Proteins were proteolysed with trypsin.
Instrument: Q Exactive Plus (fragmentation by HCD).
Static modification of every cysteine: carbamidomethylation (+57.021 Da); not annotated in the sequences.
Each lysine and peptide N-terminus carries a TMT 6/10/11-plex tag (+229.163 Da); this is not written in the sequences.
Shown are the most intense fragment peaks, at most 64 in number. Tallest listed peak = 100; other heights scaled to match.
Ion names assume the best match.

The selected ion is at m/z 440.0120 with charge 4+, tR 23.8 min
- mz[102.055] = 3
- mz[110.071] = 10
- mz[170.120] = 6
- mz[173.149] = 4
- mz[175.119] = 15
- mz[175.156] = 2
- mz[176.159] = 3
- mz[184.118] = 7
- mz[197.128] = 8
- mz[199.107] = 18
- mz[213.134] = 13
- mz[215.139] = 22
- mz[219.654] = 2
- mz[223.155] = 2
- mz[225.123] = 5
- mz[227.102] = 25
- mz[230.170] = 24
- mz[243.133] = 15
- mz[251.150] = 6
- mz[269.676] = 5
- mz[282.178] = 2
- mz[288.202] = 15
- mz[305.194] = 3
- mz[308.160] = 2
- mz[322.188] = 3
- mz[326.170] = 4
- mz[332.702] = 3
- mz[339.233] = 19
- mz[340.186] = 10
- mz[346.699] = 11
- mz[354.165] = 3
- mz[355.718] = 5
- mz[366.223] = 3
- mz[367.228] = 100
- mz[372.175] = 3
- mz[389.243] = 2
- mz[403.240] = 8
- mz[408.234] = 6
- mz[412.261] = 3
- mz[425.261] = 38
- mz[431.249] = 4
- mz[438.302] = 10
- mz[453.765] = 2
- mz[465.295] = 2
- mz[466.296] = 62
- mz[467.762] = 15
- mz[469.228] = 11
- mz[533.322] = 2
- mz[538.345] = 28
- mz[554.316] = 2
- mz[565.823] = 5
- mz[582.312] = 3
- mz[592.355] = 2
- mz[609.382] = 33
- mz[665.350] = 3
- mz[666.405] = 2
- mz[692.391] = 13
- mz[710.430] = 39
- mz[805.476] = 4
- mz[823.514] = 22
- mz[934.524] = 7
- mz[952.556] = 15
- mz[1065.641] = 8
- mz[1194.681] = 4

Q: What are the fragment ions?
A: y1 +R 175.119, y2 +L 288.202, y3 +H 425.261, y3^2 213.134, y4 +L 538.345, y4^2 269.676, y5 +A 609.382, y5^2 305.194, y6 +T 710.430, y6^2 355.718, y7 +L 823.514, y7^2 412.261, y8 +E 952.556, y9 +L 1065.641, y9^2 533.322, y10 +E 1194.681, y11^3 +P 431.249, b1 +H 367.228, b1^2 184.118, b2 +V 466.296, b3^2 +P 282.178, b4 +E 692.391, b4^2 346.699, b5 +L 805.476, b5^2 403.240, b6 +E 934.524, b6^2 467.762, y3-NH3 408.234, y5-NH3 592.355, b8-H2O^2 565.823, a1 339.233, a2 438.302, int. VP 197.128, int. PE-CO 199.107, int. LT 215.139, int. LH-CO 223.155, int. EL-H2O 225.123, int. PE 227.102, int. EL 243.133, int. LH 251.150, int. VPE-H2O 308.160, int. ALH 322.188, int. VPE 326.170, int. PEL 340.186, int. ELE-H2O 354.165, int. ELE 372.175, int. PELE 469.228, int. PELEL 582.312, imm. E 102.055, imm. H 110.071, tag ion 230.170

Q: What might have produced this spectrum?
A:
1. HVPELELTALHLR (confidence 0.99)

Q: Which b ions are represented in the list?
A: b1, b2, b3, b4, b5 and b6.

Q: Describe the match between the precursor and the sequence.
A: The mass error is -0.5 ppm, as the calculated m/z is 440.0122.